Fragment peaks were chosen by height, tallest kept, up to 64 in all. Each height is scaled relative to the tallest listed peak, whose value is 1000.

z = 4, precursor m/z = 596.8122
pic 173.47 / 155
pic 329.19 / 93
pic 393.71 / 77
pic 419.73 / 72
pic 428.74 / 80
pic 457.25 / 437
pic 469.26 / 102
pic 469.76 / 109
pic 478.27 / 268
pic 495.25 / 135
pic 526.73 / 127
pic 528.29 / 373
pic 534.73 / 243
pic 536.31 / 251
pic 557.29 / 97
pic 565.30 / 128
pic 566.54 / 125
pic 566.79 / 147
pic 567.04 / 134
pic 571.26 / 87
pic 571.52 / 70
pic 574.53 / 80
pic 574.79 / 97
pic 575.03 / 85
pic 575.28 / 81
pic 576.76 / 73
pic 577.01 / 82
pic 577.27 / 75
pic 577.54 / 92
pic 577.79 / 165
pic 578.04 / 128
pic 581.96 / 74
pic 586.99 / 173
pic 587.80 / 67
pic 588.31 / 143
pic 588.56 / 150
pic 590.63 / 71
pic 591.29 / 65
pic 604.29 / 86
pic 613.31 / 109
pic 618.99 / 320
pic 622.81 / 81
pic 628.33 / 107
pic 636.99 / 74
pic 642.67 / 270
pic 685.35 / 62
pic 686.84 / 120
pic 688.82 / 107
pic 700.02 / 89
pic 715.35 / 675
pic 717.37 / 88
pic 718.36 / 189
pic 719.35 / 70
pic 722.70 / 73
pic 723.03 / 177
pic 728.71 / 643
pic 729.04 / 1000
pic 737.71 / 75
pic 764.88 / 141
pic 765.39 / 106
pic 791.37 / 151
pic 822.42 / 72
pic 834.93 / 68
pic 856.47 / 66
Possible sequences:
  TVVRGQTNVGQDGRQALEEAQK (confidence 90%)
Chemical formula: C97H166N34O36; Mass error: -0.3 ppm; Backbone bonds with an ion: 9 of 21; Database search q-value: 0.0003; From protein: Vacuolar protein sorting-associated protein 53 homolog (Vps53, Q8CCB4); Taxon: Mus musculus; Neutral mass: 2383.220 Da
Ion assignments:
mz,ion
419.73,b8-H2O++
428.74,b8++
469.26,b9-H2O++
469.76,b9-NH3++
478.27,b9++
565.30,y10++
581.96,y16+++
604.29,y5
622.81,y11++
628.33,b12++
686.84,y12++
715.35,y13++
717.37,y6
728.71,y20+++
729.04,y20+++ 13C
764.88,y14++
856.47,b8

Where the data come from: The specimen is from Mus musculus. Recorded for this sample: run type: fraction series; strain: C57BL/6; material: hippocampus; extract: synaptosome fraction; treatment: DSSO cross-linking; fraction: SCX fraction 17. Protease: trypsin. For these measurements the instrument was LTQ Orbitrap Elite and fragmentation was done by CID.